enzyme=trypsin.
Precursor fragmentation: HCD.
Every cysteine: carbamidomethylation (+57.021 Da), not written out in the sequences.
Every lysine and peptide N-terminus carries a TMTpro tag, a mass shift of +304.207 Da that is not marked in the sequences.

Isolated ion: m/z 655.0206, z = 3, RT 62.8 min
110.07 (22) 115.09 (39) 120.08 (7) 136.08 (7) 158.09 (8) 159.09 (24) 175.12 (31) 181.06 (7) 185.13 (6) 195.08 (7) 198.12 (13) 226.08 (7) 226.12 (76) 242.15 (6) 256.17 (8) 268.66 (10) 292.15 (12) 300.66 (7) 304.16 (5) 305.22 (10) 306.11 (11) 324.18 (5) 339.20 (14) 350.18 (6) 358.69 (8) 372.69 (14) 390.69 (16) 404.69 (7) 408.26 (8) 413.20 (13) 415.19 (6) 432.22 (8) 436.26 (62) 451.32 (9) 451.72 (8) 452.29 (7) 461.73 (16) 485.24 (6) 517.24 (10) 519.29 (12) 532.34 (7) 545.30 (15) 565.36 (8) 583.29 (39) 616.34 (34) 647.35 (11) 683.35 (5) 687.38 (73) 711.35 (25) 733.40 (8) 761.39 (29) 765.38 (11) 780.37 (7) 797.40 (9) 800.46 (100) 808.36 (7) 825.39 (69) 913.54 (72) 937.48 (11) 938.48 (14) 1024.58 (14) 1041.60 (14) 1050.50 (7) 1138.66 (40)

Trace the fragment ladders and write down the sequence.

The precursor appears at m/z 655.0206 with charge 3+; its neutral mass is 1962.040 Da.

Starting from water plus a proton (19.018), the y series reads from the C-terminus:
y1 175.12: +156.10 = R
y2 304.16: +129.04 = E
y3 432.22: +128.06 = Q
y4 545.30: +113.08 = L/I
y5 616.34: +71.04 = A
y6 687.38: +71.04 = A
y7 800.46: +113.08 = L/I
y8 913.54: +113.08 = L/I
y9 1041.60: +128.06 = Q
y10 1138.66: +97.06 = P
Spacing between the final y ion and MH+: 824.39 = an unread stretch

b series (read from the N-terminus; start 1.007, a proton):
b1 436.26: +435.25 = M with the terminal +304.21
b2 583.29: +147.03 = M(+15.99)
b3 711.35: +128.06 = Q
b4 825.39: +114.04 = N
b6 1050.50: +225.11 = a gap consistent with P + Q

For the matched peptide, MM(ox)QNPQILAALQER, the calculated mass is 1962.035 Da. These steps cannot tell L from I.

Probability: 98%
Peak identities:
  175.12 y1+ +R
  304.16 y2+ +E
  432.22 y3+ +Q
  545.30 y4+ +L
  616.34 y5+ +A
  687.38 y6+ +A
  800.46 y7+ +L
  913.54 y8+ +I
  1041.60 y9+ +Q
  1138.66 y10+ +P
  436.26 b1+ +M
  583.29 b2+ +M(ox)
  711.35 b3+ +Q
  825.39 b4+ +N
  1050.50 b6+ +PQ
  158.09 y1-NH3+
  415.19 y3-NH3+
  1024.58 y9-NH3+
  519.29 b2-CH4SO+
  647.35 b3-CH4SO+
  761.39 b4-CH4SO+
  808.36 b4-NH3+
  408.26 a1+
  683.35 a3+
  797.40 a4+
  185.13 internal-LA
  198.12 internal-PQ-CO
  226.12 internal-PQ
  242.15 internal-QI
  256.17 internal-LAA
  339.20 internal-PQI
  452.29 internal-PQIL
  305.22 intact tag